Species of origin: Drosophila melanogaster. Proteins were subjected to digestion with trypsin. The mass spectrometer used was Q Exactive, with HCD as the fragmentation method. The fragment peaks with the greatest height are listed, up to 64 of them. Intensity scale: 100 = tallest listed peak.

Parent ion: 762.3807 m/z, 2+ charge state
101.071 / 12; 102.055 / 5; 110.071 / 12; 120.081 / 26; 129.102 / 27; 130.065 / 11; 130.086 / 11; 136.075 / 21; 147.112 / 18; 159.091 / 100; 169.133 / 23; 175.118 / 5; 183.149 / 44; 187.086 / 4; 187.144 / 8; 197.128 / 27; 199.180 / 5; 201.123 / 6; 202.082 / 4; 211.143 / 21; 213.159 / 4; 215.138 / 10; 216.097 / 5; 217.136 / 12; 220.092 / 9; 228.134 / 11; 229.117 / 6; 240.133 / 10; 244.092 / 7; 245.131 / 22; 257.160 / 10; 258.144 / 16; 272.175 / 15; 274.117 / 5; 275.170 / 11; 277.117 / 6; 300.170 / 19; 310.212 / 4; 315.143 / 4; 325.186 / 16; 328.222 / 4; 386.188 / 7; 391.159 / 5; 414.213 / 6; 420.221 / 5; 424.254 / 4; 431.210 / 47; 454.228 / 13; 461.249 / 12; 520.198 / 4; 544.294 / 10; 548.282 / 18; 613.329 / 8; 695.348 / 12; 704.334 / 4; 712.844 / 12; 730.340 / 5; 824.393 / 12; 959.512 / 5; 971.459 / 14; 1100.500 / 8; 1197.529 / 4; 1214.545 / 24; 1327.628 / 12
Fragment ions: 147.112 -> y1, 275.170 -> y2, 461.249 -> y3, 548.282 -> y4, 695.348 -> y5, 824.393 -> y6, 971.459 -> y7, 1100.500 -> y8, 1214.545 -> y9, 1327.628 -> y10, 712.844 -> y11 2+, 197.128 -> b2, 310.212 -> b3, 424.254 -> b4, 129.102 -> y1-H2O, 130.086 -> y1-NH3, 257.160 -> y2-H2O, 258.144 -> y2-NH3, 1197.529 -> y9-NH3, 704.334 -> y11-NH3 2+, 169.133 -> a2, 183.149 -> int. PL-CO, 211.143 -> int. PL, 216.097 -> int. NE-CO, 228.134 -> int. LN, 244.092 -> int. NE, 274.117 -> int. SW, 277.117 -> int. EF, 315.143 -> int. WQ, 325.186 -> int. PLN, 391.159 -> int. NEF, 454.228 -> int. PLNE, 730.340 -> int. PLNEFE, 101.071 -> Imm-Q, 102.055 -> Imm-E, 120.081 -> Imm-F, 159.091 -> Imm-W
Possible peptides:
  VPLNEFEFSWQK (99%)
Modifications: none; Elemental formula: C73H102N16O20; Intensity explained: 67%; Protein: Probable ATP-dependent RNA helicase pitchoune (pit, Q9VD51); Protein positions: 554-565; Protein's organism: Drosophila melanogaster; Observed mass: 1522.747 Da; Stretches of unproven order: none